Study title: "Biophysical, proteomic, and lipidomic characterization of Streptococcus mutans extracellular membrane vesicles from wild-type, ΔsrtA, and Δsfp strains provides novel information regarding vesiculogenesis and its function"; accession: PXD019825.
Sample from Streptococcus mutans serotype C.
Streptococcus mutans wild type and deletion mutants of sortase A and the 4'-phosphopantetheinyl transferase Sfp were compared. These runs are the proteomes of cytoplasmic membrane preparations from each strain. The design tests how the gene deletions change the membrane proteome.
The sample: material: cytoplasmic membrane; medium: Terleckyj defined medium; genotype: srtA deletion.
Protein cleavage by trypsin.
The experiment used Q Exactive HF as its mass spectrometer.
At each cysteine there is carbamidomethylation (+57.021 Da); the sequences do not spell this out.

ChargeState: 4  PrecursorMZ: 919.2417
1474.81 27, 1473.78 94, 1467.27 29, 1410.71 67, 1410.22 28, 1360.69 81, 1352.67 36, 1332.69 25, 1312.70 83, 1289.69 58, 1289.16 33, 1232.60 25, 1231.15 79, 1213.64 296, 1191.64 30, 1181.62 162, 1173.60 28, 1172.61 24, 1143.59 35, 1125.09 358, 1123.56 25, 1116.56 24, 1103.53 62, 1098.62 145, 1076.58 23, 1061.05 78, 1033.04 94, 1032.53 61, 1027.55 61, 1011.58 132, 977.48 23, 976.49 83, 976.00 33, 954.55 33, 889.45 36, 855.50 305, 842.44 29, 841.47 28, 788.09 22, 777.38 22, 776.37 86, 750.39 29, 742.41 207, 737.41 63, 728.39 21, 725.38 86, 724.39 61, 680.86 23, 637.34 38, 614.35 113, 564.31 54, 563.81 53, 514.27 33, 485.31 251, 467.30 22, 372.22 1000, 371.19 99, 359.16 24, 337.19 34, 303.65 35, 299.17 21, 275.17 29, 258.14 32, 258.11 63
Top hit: IKKDPSTAADVFSLPHDQLGQLVDSGVIQEIPQK
Match confidence: confident
Alternatives: none found
Modifications: none; Precursor mass error: +0.4 ppm; Share of listed intensity explained: 84%; Bonds covered: 21 of 33; Species: Streptococcus mutans; Order taken from the database: I1-D4, P5-A8, A9-D10, P15-Q18, E30-I31, Q33-K34
Fragment matches: {"y2": 275.17, "y3": 372.22, "y5": 614.35, "y6": 742.41, "y7": 855.50, "y8": 954.55, "y9": 1011.58, "y10": 1098.62, "y11": 1213.64, "y12": 1312.70, "b4": 485.31, "b8": 841.47, "b10": 1027.55, "b10 2+": 514.27, "b11 2+": 563.81, "b12 2+": 637.34, "b13 2+": 680.86, "b14": 1473.78, "b14 2+": 737.41, "b18 2+": 976.00, "b19 2+": 1032.53, "b20 2+": 1061.05, "b21 2+": 1125.09, "b21 3+": 750.39, "b22 2+": 1181.62, "b22 3+": 788.09, "b23 2+": 1231.15, "b27 2+": 1410.22, "y2-NH3": 258.14, "y6-H2O": 724.39, "y6-NH3": 725.38, "b4-H2O": 467.30, "b14-H2O 2+": 728.39, "b21-NH3 2+": 1116.56, "b22-H2O 2+": 1172.61, "internal QE": 258.11, "internal QLG": 299.17, "internal TAAD": 359.16, "internal IQE": 371.19, "b11 2+ M+1": 564.31, "b19 2+ M+1": 1033.04, "b27 2+ M+1": 1410.71}